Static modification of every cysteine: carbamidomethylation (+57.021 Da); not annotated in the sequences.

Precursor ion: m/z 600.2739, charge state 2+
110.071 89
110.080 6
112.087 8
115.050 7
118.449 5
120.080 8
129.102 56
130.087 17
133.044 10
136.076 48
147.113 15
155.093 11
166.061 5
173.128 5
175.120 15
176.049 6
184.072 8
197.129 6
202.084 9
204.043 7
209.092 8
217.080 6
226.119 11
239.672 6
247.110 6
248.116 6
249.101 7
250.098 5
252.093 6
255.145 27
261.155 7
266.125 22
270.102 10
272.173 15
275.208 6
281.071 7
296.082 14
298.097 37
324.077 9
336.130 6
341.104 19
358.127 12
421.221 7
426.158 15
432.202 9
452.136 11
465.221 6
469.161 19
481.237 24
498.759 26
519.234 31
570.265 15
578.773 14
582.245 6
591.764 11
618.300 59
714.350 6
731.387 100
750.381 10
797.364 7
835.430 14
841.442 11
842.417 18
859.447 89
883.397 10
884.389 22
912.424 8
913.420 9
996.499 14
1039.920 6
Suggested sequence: [Carbamyl]-CHQLVSCPR
Reliability: probable, 90%
Formula: C47H78N18O15S2 | Monoisotopic mass: 1198.5335 Da | Mass error: -0.2 ppm | Matched intensity: 54% | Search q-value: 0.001 | Protein: Pro-epidermal growth factor (EGF, P01133) | Protein positions: 395-403 | Residues the ladder does not order: none
Assigned peaks:
imm H	110.071
imm R-NH3	112.087
imm C(cam)	133.044
y1	175.120
a1	176.049
b1	204.043
y2-NH3	255.145
int HQ	266.125
y2	272.173
b2	341.104
y7-H2O(2+)	421.221
y3	432.202
b3-NH3	452.136
b3	469.161
y8(2+)	498.759
y4	519.234
b4	582.245
parent-NH3(2+)	591.764
y5	618.300
y6-NH3	714.350
y6	731.387
y7-H2O	841.442
y7-NH3	842.417
y7	859.447
y8	996.499

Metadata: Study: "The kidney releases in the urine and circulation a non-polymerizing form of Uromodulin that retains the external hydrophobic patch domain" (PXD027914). Species of origin: Homo sapiens. The sample: material: urine; method: Orbitrap Exploris 480, FAIMS 3 compensation voltages, 180 min gradient. Cleaved with trypsin. Tandem mass spectra were obtained by HCD.